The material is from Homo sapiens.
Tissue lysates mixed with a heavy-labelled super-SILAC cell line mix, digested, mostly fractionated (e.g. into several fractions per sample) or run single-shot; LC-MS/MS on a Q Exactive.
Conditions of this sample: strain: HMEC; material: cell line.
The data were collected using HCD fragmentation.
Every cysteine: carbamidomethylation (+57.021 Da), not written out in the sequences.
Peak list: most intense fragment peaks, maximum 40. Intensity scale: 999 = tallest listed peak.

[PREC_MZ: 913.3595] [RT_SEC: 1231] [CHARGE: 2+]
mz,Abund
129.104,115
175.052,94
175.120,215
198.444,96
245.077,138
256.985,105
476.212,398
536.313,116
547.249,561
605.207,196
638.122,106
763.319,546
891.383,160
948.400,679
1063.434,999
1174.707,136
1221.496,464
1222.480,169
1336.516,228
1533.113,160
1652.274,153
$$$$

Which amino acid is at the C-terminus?
R, that is, arginine.

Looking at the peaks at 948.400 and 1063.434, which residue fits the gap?
That is a gap of 115.034, so it matches asparagine (N) with deamidation (residue mass 115.027).

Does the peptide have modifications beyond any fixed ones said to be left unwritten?
Yes, modified as follows: deamidation on N9.

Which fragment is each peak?
175.120 → y1+ +R
476.212 → y4+ +GED
547.249 → y5+ +A
763.319 → y7+ +SE
891.383 → y9+ +GA
948.400 → y10+ +G
1063.434 → y11+ +N(deam)
1221.496 → y13+ +GT
1336.516 → y14+ +D
605.207 → b6+
245.077 → internal-DE

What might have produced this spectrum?
ASSDEDGTN(deam)GGASEAGEDR
Confidence: 0.99

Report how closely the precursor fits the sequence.
Since the calculated m/z is 913.3514, the error works out to +8.9 ppm.